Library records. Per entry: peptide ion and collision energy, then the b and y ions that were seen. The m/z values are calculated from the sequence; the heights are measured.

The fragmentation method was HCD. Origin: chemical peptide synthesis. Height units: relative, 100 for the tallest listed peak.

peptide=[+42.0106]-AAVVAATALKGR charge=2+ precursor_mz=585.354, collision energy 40
175.119 11 y1
185.092 64 b2
232.140 10 y2
284.160 100 b3
323.206 5 y6^2
358.724 6 y7^2
360.235 10 y3
383.229 32 b4
394.243 9 y8^2
443.777 5 y9^2
454.266 9 b5
473.319 11 y4
525.303 1 b6
544.357 17 y5
645.404 32 y6
716.441 51 y7
787.478 98 y8
886.547 76 y9
985.615 6 y10
1056.652 1 y11

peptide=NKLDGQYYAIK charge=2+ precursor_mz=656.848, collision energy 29
147.113 23 y1
243.145 44 b2
260.197 14 y2
331.234 15 y3
356.229 39 b3
410.203 1 b7^2
471.256 13 b4
491.735 2 b8^2
494.297 13 y4
527.254 2 b9^2
528.278 1 b5
599.827 29 y10^2
657.361 73 y5
785.419 3 y6
819.400 8 b7
842.441 36 y7
957.468 92 y8
982.463 5 b8
1053.500 17 b9
1070.552 100 y9
1166.584 9 b10

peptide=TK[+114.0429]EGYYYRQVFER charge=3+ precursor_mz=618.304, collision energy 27
175.119 3 y1
344.193 8 b2
451.230 1 y3
473.235 5 b3
499.264 2 y7^2
580.796 4 y8^2
588.278 1 b8^2
662.328 3 y9^2
678.357 1 y5
690.838 38 y10^2
755.360 100 y11^2
876.429 6 y12^2

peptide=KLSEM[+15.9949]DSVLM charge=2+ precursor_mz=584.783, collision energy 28
150.058 68 y1
242.186 2 b2
263.142 55 y2
404.181 10 b7^2
453.715 3 b8^2
458.261 2 b4
510.258 2 b9^2
605.296 1 b5
720.323 4 b6
807.355 15 b7
906.424 100 b8
1019.508 42 b9

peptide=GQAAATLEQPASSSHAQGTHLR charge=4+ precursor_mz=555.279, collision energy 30
175.119 4 y1
186.087 18 b2
257.124 9 b3
328.162 4 b4
450.229 23 y13^3
460.246 2 y8^2
500.246 5 b6
583.331 2 y5
590.794 18 y11^2
626.313 14 y12^2
674.839 100 y13^2
711.390 4 y6
738.869 4 y14^2
782.427 7 y7
803.390 13 y15^2
859.932 8 y16^2
910.456 2 y17^2
919.486 1 y8
1006.518 2 y9

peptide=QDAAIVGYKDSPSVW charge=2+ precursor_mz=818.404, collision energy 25
205.097 43 y1
244.093 39 b2
304.166 23 y2
315.130 50 b3
386.167 100 b4
488.250 25 y4
499.251 54 b5
574.783 2 b11^2
575.282 7 y5
598.320 24 b6
623.309 2 b12^2
655.341 4 b7
666.825 13 b13^2
690.309 1 y6
716.359 10 b14^2
818.404 66 y7
946.499 1 b9
981.468 14 y8
1038.489 84 y9
1061.526 3 b10
1137.557 79 y10
1148.558 10 b11
1250.642 23 y11
1321.679 11 y12
1332.643 7 b13
1392.716 7 y13
1431.711 7 b14
1507.743 1 y14

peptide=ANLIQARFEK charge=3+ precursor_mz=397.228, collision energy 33
147.113 24 y1
186.087 44 b2
276.155 3 y2
299.171 5 b3
325.685 5 y5^2
389.714 34 y6^2
423.224 3 y3
446.256 36 y7^2
502.798 9 y8^2
559.819 3 y9^2
579.325 8 y4
650.362 49 y5
778.421 100 y6
891.505 25 y7

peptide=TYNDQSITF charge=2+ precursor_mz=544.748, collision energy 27
166.086 100 y1
265.118 11 b2
267.134 99 y2
379.161 4 b3
494.188 8 b4
622.247 5 b5
709.279 12 b6
822.363 7 b7

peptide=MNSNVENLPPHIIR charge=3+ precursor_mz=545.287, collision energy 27
175.119 9 y1
246.091 26 b2
269.677 1 y4^2
288.203 5 y2
318.203 2 y5^2
333.123 3 b3
366.729 70 y6^2
401.287 5 y3
423.271 3 y7^2
447.166 2 b4
480.293 5 y8^2
538.346 2 y4
544.814 61 y9^2
546.234 3 b5
594.348 14 y10^2
635.399 24 y5
651.370 10 y11^2
694.886 33 y12^2
730.372 2 b13^2
732.452 100 y6
751.907 27 y13^2
789.320 3 b7
845.536 8 y7
902.404 3 b8
959.578 10 y8
1088.621 11 y9

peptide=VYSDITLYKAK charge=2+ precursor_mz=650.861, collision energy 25
147.113 8 y1
218.150 10 y2
263.139 59 b2
346.245 10 y3
350.171 12 b3
418.766 3 y7^2
465.198 15 b4
476.279 2 y8^2
509.308 14 y4
519.795 42 y9^2
578.282 7 b5
601.327 53 y10^2
622.392 12 y5
679.330 3 b6
723.440 43 y6
792.414 2 b7
836.524 14 y7
951.551 15 y8
955.477 2 b8
1038.583 100 y9
1154.609 4 b10
1201.646 10 y10

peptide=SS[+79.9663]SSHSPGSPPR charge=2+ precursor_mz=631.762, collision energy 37
175.119 5 y1
272.172 2 y2
369.224 15 y3
417.714 6 y8^2
456.257 3 y4
461.230 3 y9^2
504.746 2 y10^2
513.278 6 y5
566.161 2 b5
610.331 100 y6
653.193 1 b6
697.363 55 y7
834.422 9 y8
921.454 6 y9
1008.486 1 y10

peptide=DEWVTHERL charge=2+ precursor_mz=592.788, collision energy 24
132.102 2 y1
245.077 18 b2
288.203 9 y2
328.180 5 y5^2
377.714 8 y6^2
417.246 16 y3
431.156 56 b3
470.754 88 y7^2
527.241 24 b8^2
530.225 18 b4
535.275 30 y8^2
554.305 31 y4
631.272 7 b5
655.352 100 y5
754.421 52 y6
768.331 4 b6
897.374 4 b7
940.500 16 y7